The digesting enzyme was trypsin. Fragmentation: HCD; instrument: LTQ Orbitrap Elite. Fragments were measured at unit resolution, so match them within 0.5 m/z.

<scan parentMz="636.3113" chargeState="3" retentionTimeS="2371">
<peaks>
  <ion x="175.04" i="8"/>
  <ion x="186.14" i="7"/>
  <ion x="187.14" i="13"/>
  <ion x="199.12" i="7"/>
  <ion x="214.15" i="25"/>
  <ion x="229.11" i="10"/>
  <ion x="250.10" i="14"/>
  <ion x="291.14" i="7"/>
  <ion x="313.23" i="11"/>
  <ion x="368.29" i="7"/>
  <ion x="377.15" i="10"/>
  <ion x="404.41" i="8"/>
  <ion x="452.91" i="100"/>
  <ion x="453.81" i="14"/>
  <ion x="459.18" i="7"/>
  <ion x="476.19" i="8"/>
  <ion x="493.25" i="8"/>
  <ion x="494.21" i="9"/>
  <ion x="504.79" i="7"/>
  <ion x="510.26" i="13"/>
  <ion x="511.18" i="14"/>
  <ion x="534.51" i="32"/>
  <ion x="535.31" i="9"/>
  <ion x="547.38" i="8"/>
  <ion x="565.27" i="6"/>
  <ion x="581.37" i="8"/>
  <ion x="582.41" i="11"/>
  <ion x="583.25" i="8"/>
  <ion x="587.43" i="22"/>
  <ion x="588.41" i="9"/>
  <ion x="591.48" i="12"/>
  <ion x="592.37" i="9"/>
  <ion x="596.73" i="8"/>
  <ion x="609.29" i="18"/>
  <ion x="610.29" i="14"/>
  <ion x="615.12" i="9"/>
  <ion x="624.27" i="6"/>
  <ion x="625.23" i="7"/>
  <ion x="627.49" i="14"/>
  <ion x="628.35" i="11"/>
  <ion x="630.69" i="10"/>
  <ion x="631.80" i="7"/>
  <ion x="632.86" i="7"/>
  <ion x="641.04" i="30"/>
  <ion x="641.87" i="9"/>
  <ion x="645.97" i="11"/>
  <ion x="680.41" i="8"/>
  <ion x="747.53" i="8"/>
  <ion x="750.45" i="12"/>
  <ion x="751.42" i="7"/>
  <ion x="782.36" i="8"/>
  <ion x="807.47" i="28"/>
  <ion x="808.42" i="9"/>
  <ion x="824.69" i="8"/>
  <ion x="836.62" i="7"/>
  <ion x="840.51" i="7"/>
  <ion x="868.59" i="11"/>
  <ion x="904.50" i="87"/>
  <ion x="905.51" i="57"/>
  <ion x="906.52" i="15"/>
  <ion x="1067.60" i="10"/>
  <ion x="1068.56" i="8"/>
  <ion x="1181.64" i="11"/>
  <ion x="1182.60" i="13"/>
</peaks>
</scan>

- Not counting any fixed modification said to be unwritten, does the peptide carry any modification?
  No modification to report.

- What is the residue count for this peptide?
  Number of residues: 17.

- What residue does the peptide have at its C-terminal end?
  That is arginine (R).

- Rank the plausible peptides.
  EGLNNVVNYPGYGAHFR
Estimated confidence: 0.99

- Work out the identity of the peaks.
  y8++ 452.91, y8 904.50, y8 isotope 905.51, y9++ 534.51, y11++ 641.04, y7 807.47, y5 587.43, b6-H2O 609.29, b6 627.49, b5-H2O 510.26, b2 187.14, y10++ 591.48, y6 750.45, y10 1181.64, y9 1067.60, prec-H2O+++ 630.69, y5 isotope 588.41, y7 isotope 808.42, y13++ 747.53, y7++ 404.41, y9 isotope 1068.56, b13-H2O++ 680.41, b8 840.51, y3 459.18, y6 isotope 751.42

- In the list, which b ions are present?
  b2, b6 and b8.

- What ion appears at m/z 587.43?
  mz=587.43; ion=y5; description=the last 5 residues (GAHFR), charge 1+